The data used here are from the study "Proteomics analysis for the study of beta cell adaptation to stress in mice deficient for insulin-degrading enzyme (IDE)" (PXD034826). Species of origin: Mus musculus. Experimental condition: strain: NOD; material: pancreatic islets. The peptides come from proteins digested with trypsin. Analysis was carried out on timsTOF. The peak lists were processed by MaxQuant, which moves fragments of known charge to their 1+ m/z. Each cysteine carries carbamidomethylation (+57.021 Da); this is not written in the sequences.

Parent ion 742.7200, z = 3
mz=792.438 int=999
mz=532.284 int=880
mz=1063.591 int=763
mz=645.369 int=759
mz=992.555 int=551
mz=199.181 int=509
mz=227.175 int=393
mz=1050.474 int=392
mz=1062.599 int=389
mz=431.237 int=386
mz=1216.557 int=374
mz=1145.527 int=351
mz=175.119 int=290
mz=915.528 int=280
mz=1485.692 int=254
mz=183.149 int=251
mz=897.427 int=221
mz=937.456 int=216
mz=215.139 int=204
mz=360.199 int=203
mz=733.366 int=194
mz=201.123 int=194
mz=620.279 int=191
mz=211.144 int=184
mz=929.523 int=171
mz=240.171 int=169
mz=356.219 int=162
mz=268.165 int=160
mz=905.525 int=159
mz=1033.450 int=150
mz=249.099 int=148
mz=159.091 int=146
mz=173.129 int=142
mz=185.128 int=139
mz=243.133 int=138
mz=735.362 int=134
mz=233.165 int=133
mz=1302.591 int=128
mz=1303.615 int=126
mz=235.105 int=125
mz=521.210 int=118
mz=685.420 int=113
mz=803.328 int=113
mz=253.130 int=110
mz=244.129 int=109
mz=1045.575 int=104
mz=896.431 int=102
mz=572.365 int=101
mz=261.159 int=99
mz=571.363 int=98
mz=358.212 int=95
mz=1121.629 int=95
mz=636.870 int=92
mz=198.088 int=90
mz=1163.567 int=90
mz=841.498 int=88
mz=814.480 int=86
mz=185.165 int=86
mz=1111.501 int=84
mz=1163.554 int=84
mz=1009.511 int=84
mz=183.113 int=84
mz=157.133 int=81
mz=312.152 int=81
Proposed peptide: LLEYTDSNNIASLFLTAANR (firm, 99%)
PTMs: none; Elemental formula: C98H156N26O33; Order not fixed by the main ion series: Y4-D6, S7-N9, A18-N19
Fragment assignments:
mz=792.438 int=999 assignment=y7+
mz=532.284 int=880 assignment=y5+
mz=1063.591 int=763 assignment=y10+
mz=645.369 int=759 assignment=y6+
mz=992.555 int=551 assignment=y9+
mz=199.181 int=509 assignment=a2+
mz=227.175 int=393 assignment=b2+
mz=1050.474 int=392 assignment=b9+
mz=1062.599 int=389 assignment=?
mz=431.237 int=386 assignment=y4+
mz=1216.557 int=374 assignment=?
mz=1145.527 int=351 assignment=?
mz=175.119 int=290 assignment=y1+
mz=915.528 int=280 assignment=?
mz=1485.692 int=254 assignment=?
mz=183.149 int=251 assignment=?
mz=897.427 int=221 assignment=?
mz=937.456 int=216 assignment=?
mz=215.139 int=204 assignment=internal-LT
mz=360.199 int=203 assignment=y3+
mz=733.366 int=194 assignment=?
mz=201.123 int=194 assignment=internal-SL
mz=620.279 int=191 assignment=?
mz=211.144 int=184 assignment=?
mz=929.523 int=171 assignment=?
mz=240.171 int=169 assignment=?
mz=356.219 int=162 assignment=b3+
mz=268.165 int=160 assignment=?
mz=905.525 int=159 assignment=y8+
mz=1033.450 int=150 assignment=b9-NH3+
mz=249.099 int=148 assignment=?
mz=159.091 int=146 assignment=?
mz=173.129 int=142 assignment=internal-SL-CO
mz=185.128 int=139 assignment=internal-IA
mz=243.133 int=138 assignment=internal-LE
mz=735.362 int=134 assignment=b6+
mz=233.165 int=133 assignment=internal-LF-CO
mz=1302.591 int=128 assignment=?
mz=1303.615 int=126 assignment=b12-H2O+
mz=235.105 int=125 assignment=?
mz=521.210 int=118 assignment=?
mz=685.420 int=113 assignment=?
mz=803.328 int=113 assignment=?
mz=253.130 int=110 assignment=?
mz=244.129 int=109 assignment=internal-TAA
mz=1045.575 int=104 assignment=y10-H2O+
mz=896.431 int=102 assignment=?
mz=572.365 int=101 assignment=?
mz=261.159 int=99 assignment=internal-LF
mz=571.363 int=98 assignment=?
mz=358.212 int=95 assignment=?
mz=1121.629 int=95 assignment=?
mz=636.870 int=92 assignment=?
mz=198.088 int=90 assignment=?
mz=1163.567 int=90 assignment=?
mz=841.498 int=88 assignment=?
mz=814.480 int=86 assignment=?
mz=185.165 int=86 assignment=?
mz=1111.501 int=84 assignment=?
mz=1163.554 int=84 assignment=b10+
mz=1009.511 int=84 assignment=?
mz=183.113 int=84 assignment=internal-SL-H2O
mz=157.133 int=81 assignment=internal-IA-CO
mz=312.152 int=81 assignment=?